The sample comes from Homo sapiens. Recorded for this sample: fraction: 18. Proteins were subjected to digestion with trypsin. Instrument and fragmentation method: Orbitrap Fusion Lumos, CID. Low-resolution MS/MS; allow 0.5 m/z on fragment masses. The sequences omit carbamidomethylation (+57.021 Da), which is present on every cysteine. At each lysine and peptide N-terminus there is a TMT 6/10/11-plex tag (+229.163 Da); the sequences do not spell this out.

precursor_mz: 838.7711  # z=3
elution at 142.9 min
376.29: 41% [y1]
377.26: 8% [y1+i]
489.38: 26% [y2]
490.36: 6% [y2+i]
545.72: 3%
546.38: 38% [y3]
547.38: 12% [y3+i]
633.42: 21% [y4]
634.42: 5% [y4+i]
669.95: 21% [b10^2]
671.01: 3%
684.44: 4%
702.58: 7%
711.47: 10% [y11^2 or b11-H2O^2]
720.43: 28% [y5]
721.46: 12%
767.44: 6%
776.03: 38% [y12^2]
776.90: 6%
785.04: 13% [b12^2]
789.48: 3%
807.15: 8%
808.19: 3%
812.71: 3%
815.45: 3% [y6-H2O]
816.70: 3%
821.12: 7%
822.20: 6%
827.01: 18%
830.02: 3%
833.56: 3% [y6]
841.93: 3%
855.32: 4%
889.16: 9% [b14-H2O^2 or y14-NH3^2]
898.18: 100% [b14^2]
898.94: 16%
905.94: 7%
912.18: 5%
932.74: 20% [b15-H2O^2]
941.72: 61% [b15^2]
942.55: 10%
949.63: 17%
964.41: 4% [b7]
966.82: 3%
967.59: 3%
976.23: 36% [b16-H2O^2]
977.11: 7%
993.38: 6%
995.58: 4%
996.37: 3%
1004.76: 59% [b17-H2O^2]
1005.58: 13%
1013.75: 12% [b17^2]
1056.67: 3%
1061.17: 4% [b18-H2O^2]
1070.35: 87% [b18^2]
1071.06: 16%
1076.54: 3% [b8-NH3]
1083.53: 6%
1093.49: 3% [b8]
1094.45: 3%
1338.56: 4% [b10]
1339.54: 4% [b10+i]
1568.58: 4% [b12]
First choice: VFGGMNEENMTELLSSGLK (99%)
Elemental formula: C103[13C]8H182N24[15N]2O35S2
Theoretical neutral mass: 2513.2911 Da
Precursor mass error: +0.1 ppm
Matched intensity: 75%
Protein: Muskelin (MKLN1, Q9UL63)
Residues: 89-107
Measured neutral mass: 2513.291 Da
Residues whose order the peaks leave open: V1-E7, N9-M10, T11-E12